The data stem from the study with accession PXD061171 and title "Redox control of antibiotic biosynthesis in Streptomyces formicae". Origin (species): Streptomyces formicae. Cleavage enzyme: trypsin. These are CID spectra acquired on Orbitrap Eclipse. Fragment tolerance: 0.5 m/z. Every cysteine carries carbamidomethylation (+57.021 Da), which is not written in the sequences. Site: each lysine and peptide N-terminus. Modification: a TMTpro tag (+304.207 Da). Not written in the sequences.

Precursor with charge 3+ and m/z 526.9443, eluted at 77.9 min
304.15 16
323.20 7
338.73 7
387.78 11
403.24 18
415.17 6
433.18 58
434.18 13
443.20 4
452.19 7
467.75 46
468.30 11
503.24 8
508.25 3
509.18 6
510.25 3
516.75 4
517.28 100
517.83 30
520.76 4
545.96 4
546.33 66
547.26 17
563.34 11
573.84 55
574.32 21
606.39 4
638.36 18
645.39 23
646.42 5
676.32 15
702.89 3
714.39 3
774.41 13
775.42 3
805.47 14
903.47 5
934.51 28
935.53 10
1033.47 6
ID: EELEEVLEER, probability 99%
Molecular formula: C61[13C]7H112N14[15N]2O26
Calculated mass: 1577.8109 Da
Organism: Streptomyces formicae
Precursor neutral mass: 1577.811 Da
Matched peaks: y2 (304.15) | y5^2 (323.20) | y6^2 (387.78) | b4^2 (403.24) | y3-18 (415.17) | y3 (433.18) | y7-18^2 (443.20) | y7^2 (452.19) | b5^2 (467.75) | b6^2 (517.28) | y4 (546.33) | y4 M+1 (547.26) | b2 (563.34) | b8^2 (638.36) | y5 (645.39) | y5 M+1 (646.42) | b3 (676.32) | b9^2 (702.89) | y6 (774.41) | y6 M+1 (775.42) | b4 (805.47) | y7 (903.47) | b5 (934.51) | b5 M+1 (935.53) | b6 (1033.47)